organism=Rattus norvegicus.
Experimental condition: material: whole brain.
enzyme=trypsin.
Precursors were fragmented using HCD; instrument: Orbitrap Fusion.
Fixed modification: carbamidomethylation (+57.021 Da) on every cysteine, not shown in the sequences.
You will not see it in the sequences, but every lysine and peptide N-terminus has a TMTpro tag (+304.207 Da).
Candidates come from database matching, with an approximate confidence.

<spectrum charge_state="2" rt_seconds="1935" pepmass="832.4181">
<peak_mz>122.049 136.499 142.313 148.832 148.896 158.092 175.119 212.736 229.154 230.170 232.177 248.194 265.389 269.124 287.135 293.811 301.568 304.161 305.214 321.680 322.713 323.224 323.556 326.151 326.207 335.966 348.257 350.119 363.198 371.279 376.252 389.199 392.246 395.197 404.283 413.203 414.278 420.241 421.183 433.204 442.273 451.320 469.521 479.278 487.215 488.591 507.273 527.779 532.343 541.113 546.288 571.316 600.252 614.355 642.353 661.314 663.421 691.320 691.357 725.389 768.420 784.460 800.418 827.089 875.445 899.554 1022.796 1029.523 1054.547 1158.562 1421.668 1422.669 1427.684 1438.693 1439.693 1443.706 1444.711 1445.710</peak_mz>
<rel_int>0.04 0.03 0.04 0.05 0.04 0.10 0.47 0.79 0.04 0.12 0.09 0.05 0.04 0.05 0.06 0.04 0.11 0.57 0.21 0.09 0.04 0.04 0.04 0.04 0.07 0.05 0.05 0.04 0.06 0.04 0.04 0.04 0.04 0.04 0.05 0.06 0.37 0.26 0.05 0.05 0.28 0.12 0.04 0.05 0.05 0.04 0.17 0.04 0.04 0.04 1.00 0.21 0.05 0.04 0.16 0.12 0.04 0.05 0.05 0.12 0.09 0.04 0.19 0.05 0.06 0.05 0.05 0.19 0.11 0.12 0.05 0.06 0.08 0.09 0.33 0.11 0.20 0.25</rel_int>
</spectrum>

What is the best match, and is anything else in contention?
- HEAM[Oxidation]ITDLEER (prob. 99%)

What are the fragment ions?
158.092 -> y1-NH3, 175.119 -> y1, 287.135 -> y2-NH3, 304.161 -> y2, 305.214 -> cleaved tag, 414.278 -> a1, 433.204 -> y3, 442.273 -> b1, 546.288 -> y4, 571.316 -> b2, 614.355 -> a3, 642.353 -> b3, 661.314 -> y5, 725.389 -> b4-CH4SO, 800.418 -> p-CH4SO(2+), 875.445 -> y7, 1029.523 -> y9-CH4SO, 1054.547 -> b7-CH4SO, 1158.562 -> y10-CH4SO

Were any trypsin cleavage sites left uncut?
No site was missed.

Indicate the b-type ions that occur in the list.
b1, b2 and b3.

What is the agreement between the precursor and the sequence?
The calculated m/z is 832.4177, so the error is +0.5 ppm.